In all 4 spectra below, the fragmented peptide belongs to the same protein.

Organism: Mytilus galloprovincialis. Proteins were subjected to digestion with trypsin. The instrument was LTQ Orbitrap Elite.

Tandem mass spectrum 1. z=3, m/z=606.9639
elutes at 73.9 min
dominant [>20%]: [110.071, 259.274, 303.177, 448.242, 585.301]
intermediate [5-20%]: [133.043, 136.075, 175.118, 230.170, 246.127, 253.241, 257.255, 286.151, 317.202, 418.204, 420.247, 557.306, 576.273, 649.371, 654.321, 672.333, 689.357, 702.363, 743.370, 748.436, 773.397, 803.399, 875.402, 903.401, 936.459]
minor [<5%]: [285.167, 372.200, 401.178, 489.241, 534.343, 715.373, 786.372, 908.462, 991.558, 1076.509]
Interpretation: [TMT6plex]-SMHSAC[Carbamidomethyl]LNLSAN[Deamidated]QR
How sure: 99%
Marked peaks: y1+ at 175.118; y2+ at 303.177; y3+ at 418.204; y4+ at 489.241; y5+ at 576.273; y6+ at 689.357; y7+ at 803.399; y9+ at 1076.509; b1+ at 317.202; b2+ at 448.242; b3+ at 585.301; b4+ at 672.333; b5+ at 743.370; b6+ at 903.401; y2-H2O+ at 285.167; y2-NH3+ at 286.151; y3-NH3+ at 401.178; y7-NH3+ at 786.372; b4-H2O+ at 654.321; a2+ at 420.247; a3+ at 557.306; a5+ at 715.373; a6+ at 875.402; Imm-H at 110.071; Imm-C(cam) at 133.043; whole tag at 230.170

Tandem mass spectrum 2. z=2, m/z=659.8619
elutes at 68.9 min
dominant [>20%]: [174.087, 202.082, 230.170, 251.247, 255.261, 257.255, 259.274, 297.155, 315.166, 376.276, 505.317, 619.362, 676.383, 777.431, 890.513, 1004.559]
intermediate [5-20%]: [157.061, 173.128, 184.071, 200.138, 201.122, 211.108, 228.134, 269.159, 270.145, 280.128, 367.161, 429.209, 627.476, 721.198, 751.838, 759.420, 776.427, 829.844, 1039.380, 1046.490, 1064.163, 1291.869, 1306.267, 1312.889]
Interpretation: NSLNLTGNEK[TMT6plex]
How sure: 99%
Marked peaks: y1+ at 376.276; y2+ at 505.317; y3+ at 619.362; y4+ at 676.383; y5+ at 777.431; y6+ at 890.513; y7+ at 1004.559; b2+ at 202.082; b3+ at 315.166; b4+ at 429.209; y5-H2O+ at 759.420; b2-H2O+ at 184.071; b3-H2O+ at 297.155; a2+ at 174.087; internal SL-CO at 173.128; internal LN-CO at 200.138; internal SL at 201.122; internal LN at 228.134; whole tag at 230.170

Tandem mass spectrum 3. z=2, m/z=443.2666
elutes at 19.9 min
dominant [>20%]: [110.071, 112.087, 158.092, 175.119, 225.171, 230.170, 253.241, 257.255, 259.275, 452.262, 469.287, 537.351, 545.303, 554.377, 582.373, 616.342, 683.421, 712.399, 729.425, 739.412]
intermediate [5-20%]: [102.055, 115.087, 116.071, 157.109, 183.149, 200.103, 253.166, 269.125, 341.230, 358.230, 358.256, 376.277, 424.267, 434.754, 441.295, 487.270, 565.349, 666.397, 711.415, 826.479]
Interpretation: RLAQLER
How sure: 99%
Marked peaks: y1+ at 175.119; y4+ at 545.303; y5+ at 616.342; y6+ at 729.425; b3+ at 341.230; b4+ at 469.287; b5+ at 582.373; b6+ at 711.415; y1-H2O+ at 157.109; y1-NH3+ at 158.092; y6-NH3+ at 712.399; b2-NH3+ at 253.166; b4-NH3+ at 452.262; b5-NH3+ at 565.349; a4+ at 441.295; a5+ at 554.377; a6+ at 683.421; precursor-NH3++ at 434.754; internal AQ at 200.103; Imm-E at 102.055; Imm-R-NH3 at 112.087

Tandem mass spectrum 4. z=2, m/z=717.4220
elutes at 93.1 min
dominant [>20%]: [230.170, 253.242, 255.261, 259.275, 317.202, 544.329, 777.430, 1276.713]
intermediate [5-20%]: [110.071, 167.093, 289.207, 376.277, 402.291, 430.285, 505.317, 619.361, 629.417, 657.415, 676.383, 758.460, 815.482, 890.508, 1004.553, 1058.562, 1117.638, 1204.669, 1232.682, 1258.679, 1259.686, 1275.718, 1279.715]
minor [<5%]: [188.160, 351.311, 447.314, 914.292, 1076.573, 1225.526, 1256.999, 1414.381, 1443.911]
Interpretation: [TMT6plex]-SLNLTGNEK[TMT6plex]
How sure: 99%
Marked peaks: y1+ at 376.277; y2+ at 505.317; y3+ at 619.361; y4+ at 676.383; y5+ at 777.430; y6+ at 890.508; y7+ at 1004.553; y8+ at 1117.638; b1+ at 317.202; b2+ at 430.285; b3+ at 544.329; b4+ at 657.415; b5+ at 758.460; b6+ at 815.482; b8+ at 1058.562; a1+ at 289.207; a2+ at 402.291; a4+ at 629.417; whole tag at 230.170

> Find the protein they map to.
Rootletin (MGAL_10B030738, A0A8B6DTX0).